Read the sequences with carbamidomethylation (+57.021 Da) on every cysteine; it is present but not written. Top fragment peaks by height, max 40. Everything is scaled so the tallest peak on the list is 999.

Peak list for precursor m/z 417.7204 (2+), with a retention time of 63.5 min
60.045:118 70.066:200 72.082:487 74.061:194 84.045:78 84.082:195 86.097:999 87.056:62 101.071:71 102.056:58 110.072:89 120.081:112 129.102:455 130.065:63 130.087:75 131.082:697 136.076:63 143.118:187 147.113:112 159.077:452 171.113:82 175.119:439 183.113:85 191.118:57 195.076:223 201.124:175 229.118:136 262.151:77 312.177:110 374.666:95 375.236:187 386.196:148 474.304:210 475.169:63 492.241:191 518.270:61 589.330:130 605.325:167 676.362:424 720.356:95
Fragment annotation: y1 at 175.119, y2 at 262.151, y3 at 375.236, y4 at 474.304, y5 at 589.330, y6 at 676.362, b2 at 159.077, a1 at 60.045, a2 at 131.082, int(LS-H2O) at 183.113, int(LS) at 201.124, immonium V at 72.082, immonium L/I at 86.097
Possible identities:
#1 SASDVLSR (prob. 99%)
Formula: C33H59N11O14; Calculated monoisotopic mass: 833.4243 Da; Explained intensity: 57%; Bonds covered: 6 of 7; Order taken from the database: S1-A2

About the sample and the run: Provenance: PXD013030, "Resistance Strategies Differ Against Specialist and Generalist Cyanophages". Digestion: trypsin. Fragmentation: HCD; instrument: Q Exactive.